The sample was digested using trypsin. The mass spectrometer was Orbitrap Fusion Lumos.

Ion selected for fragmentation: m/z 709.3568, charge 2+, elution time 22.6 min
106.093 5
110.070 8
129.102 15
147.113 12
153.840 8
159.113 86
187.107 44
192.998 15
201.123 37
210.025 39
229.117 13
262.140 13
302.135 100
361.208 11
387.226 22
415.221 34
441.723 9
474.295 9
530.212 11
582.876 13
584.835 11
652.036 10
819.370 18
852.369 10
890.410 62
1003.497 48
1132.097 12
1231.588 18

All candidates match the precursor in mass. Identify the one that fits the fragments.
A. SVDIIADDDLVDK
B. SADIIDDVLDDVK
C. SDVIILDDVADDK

(A)
Matched ions (b and y): 11 for A, 2 for B and 6 for C.

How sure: firm
Marked peaks: y1 at 147.11, y2 at 262.14, y3 at 361.21, y4 at 474.30, y7 at 819.37, y8 at 890.41, y9 at 1003.50, y11 at 1231.59, b2 at 187.11, b3 at 302.14, b4 at 415.22, y1-H2O at 129.10, a2 at 159.11, a4 at 387.23, int DI-CO at 201.12, int DI at 229.12